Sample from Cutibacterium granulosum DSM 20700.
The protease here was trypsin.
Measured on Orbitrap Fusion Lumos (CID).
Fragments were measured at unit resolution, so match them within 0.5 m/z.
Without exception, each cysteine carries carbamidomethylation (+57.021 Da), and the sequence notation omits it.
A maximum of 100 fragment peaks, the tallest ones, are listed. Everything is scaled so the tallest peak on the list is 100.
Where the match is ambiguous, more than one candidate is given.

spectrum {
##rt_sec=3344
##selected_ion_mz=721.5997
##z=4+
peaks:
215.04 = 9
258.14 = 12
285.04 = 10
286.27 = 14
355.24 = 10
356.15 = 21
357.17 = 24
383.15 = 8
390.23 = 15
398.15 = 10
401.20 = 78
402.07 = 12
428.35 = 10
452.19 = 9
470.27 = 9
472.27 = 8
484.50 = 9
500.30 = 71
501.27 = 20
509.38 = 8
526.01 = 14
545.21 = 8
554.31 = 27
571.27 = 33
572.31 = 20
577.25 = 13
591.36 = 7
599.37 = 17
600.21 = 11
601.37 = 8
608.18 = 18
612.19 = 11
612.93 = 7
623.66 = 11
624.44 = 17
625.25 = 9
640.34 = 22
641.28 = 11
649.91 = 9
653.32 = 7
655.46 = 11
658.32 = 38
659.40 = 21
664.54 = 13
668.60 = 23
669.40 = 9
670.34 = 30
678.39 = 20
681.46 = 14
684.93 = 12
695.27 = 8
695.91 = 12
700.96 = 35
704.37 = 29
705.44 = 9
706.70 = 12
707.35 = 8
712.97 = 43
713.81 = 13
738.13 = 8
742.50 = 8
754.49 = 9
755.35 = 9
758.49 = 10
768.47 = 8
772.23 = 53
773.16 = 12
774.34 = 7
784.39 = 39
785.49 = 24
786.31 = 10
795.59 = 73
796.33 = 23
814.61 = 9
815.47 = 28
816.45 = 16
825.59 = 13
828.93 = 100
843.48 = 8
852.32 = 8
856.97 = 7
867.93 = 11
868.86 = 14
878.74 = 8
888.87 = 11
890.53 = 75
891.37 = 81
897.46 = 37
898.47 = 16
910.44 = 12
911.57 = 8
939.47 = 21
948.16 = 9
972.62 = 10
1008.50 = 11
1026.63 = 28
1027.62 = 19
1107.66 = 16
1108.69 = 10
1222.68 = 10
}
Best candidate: DVWVASGHVGVFNDPLTECLSCHKR (confidence 0.99)
PTMs: only the fixed ones
Monoisotopic mass: 2882.3592 Da
Precursor mass error: +3.6 ppm
Share of listed intensity explained: 35%
From protein: Glycine--tRNA ligase (glyQS, U1GP05)
Measured neutral mass: 2882.370 Da
Stretches of unproven order: D1-V2, G7-H8, V9-G10, P15-C22, H23-R25
Fragment ions:
mz,ion
215.04,b2
383.15,b3-H2O
401.20,b3
402.07,b3 isotope
500.30,b4
501.27,b4 isotope
571.27,b5
640.34,b6-H2O
641.28,b6-H2O isotope
658.32,b6
659.40,b6 isotope
670.34,y5-NH3
684.93,b13^2+
700.96,y11^2+
742.50,b14^2+
758.49,y12^2+
795.59,y21^3+
815.47,y13^2+
852.32,b8
888.87,y14^2+ or b17-H2O^2+
890.53,y23^3+
1008.50,b10
1107.66,b11
1108.69,b11 isotope
1222.68,b22^2+